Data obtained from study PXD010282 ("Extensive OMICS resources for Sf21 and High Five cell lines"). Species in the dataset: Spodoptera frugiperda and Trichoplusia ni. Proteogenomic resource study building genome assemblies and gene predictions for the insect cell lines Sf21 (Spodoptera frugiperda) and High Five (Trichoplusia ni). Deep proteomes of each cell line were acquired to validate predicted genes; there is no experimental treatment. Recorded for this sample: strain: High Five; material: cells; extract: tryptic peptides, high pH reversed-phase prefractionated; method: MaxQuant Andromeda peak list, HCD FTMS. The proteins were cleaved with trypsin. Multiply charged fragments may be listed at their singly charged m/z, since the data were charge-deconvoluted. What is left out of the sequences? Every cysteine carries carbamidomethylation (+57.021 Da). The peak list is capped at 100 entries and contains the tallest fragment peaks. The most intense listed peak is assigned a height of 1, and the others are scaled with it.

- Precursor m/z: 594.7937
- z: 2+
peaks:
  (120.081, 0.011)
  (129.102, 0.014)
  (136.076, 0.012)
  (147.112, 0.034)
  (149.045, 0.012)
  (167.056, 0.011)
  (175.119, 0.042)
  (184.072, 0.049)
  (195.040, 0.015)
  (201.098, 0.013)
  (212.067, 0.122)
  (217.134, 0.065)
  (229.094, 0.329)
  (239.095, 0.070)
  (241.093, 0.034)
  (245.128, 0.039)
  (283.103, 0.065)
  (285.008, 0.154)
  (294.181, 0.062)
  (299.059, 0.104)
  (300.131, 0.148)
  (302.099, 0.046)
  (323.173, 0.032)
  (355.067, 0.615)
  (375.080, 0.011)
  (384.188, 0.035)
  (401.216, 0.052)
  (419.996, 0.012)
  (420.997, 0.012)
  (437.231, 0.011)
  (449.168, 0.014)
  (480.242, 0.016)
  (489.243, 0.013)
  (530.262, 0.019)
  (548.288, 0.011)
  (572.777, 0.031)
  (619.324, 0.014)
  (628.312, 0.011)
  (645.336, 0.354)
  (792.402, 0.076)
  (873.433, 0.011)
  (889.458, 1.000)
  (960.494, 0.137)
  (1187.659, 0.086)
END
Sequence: NNAPFPFPER (0.99)
PTMs: none; Monoisotopic mass: 1187.5724 Da; Precursor mass error: +0.4 ppm; Backbone bonds with an ion: 7 of 9; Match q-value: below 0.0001; From protein: Uncharacterized protein LOC113496173 isoform X1 (LOC113496173, A0A7E5VRZ5); Protein's organism: Trichoplusia ni; Neutral mass: 1187.573 Da
Fragment matches:
175.119: y1
401.216: y3
548.288: y4
645.336: y5
323.173: y5²⁺
792.402: y6
889.458: y7
960.494: y8
229.094: b2
300.131: b3
384.188: y3-NH3
628.312: y5-NH3
212.067: b2-NH3
283.103: b3-NH3
201.098: a2
217.134: int. PF-CO
245.128: int. PF
120.081: imm. F